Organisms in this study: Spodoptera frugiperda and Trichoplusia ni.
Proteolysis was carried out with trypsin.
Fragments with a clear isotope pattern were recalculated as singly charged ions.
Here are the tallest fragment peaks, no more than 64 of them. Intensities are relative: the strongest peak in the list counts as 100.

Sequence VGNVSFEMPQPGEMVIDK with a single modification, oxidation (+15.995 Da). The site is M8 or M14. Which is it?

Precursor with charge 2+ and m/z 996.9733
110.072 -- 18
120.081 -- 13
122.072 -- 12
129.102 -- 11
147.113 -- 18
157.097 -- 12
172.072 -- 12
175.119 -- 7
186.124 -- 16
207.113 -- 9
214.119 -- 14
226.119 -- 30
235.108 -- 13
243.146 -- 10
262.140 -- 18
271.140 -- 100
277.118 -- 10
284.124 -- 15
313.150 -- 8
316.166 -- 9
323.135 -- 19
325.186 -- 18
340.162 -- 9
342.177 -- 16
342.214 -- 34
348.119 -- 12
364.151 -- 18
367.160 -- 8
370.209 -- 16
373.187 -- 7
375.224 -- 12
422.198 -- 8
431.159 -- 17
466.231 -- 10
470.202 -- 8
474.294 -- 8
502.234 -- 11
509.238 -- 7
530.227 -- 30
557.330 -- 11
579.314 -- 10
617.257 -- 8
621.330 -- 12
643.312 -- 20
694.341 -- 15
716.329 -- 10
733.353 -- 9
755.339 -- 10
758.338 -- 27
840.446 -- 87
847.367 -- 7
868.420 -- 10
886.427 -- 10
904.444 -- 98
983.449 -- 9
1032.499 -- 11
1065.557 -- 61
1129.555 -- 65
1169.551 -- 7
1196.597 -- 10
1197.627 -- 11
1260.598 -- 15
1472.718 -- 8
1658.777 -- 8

There is a fit between y5 at 621.330, y8 at 904.444 and y10 at 1129.555 and M14, and none between y5 at 621.330, y8 at 904.444 and y10 at 1129.555 and M8. Modified at M14: VGNVSFEMPQPGEM[+15.9949]VIDK.

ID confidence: 95%
Marked peaks: 147.113 (y1) | 262.140 (y2) | 375.224 (y3) | 474.294 (y4) | 621.330 (y5) | 904.444 (y8) | 1032.499 (y9) | 1129.555 (y10) | 1260.598 (y11) | 157.097 (b2) | 271.140 (b3) | 370.209 (b4) | 733.353 (b7) | 557.330 (y5-CH4SO) | 840.446 (y8-CH4SO) | 886.427 (y8-H2O) | 1065.557 (y10-CH4SO) | 1196.597 (y11-CH4SO) | 1472.718 (y13-CH4SO) | 716.329 (b7-NH3) | 847.367 (b8-NH3) | 129.102 (a2) | 243.146 (a3) | 342.214 (a4) | 284.124 (internal-PGE) | 364.151 (internal-SFE) | 431.159 (internal-PGEM[+15.9949]) | 509.238 (internal-PQPGE) | 530.227 (internal-PGEM[+15.9949]V) | 643.312 (internal-PGEM[+15.9949]VI) | 120.081 (immonium F)